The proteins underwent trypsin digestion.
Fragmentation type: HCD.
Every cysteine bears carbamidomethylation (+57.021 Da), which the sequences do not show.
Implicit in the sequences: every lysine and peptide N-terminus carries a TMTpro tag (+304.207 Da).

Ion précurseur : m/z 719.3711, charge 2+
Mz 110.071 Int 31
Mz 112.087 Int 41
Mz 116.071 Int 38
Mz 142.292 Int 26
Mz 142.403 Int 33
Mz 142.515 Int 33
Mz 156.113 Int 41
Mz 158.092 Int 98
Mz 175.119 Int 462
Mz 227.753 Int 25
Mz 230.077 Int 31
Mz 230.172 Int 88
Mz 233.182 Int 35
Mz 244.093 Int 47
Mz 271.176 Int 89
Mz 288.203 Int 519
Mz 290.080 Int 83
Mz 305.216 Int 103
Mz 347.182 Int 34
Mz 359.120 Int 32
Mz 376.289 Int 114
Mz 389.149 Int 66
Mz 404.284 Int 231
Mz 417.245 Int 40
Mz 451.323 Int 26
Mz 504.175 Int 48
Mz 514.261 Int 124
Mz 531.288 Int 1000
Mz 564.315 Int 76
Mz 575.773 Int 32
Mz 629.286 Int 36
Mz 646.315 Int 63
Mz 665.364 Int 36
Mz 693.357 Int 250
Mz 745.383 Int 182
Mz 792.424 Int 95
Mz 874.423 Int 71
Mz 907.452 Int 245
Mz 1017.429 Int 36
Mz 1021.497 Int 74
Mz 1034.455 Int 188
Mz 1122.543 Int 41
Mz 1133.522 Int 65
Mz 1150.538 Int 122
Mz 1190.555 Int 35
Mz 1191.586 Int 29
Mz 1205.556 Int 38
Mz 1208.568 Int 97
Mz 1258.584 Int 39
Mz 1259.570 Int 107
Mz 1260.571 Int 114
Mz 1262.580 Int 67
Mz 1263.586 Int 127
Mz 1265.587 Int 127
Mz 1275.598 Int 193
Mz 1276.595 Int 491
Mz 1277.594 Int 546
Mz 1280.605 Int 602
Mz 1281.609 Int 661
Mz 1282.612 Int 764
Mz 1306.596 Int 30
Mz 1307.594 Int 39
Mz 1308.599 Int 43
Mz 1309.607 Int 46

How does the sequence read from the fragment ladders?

At charge 2+, a precursor m/z of 719.3711 gives a neutral mass of 1436.728 Da.

y-ion series, C-terminus onward, starting at 19.018 (water plus a proton):
y1 175.119: +156.101 = R
y2 288.203: +113.084 = L/I
y3 417.245: +129.042 = E
y4 531.288: +114.043 = N
y5 646.315: +115.027 = D
y6 745.383: +99.068 = V
y7 874.423: +129.040 = E
y8 1034.455: +160.032 = C(+57.02)
Last y ion to MH+: 403.28 = V with the terminal +304.21

b series from the N-terminal end, starting value H+ (1.007):
b1 404.284: +403.277 = V with the terminal +304.21
b2 564.315: +160.031 = C(+57.02)
b3 693.357: +129.042 = E
b4 792.424: +99.067 = V
b5 907.452: +115.028 = D
b6 1021.497: +114.045 = N
b7 1150.538: +129.041 = E
From the final b ion to the whole peptide (MH+ minus water): 269.19 = tentatively L/I + R, order unknown

The matching sequence is VCEVDNELR, which has a calculated mass of 1436.725 Da. Caveat: nothing in these steps tells L from I.

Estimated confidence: 99%
Annotation: {"112.09": "imm(R-NH3)", "158.09": "y1-NH3", "175.12": "y1", "230.08": "internal DN", "244.09": "internal NE", "271.18": "y2-NH3", "288.20": "y2", "290.08": "internal CE", "305.22": "tag ion", "359.12": "internal DNE", "376.29": "a1", "389.15": "internal CEV", "404.28": "b1", "417.25": "y3", "504.18": "internal CEVD", "514.26": "y4-NH3", "531.29": "y4", "564.32": "b2", "629.29": "y5-NH3", "646.32": "y5", "665.36": "a3", "693.36": "b3", "745.38": "y6", "792.42": "b4", "874.42": "y7", "907.45": "b5", "1017.43": "y8-NH3", "1021.50": "b6", "1034.46": "y8", "1122.54": "a7", "1150.54": "b7"}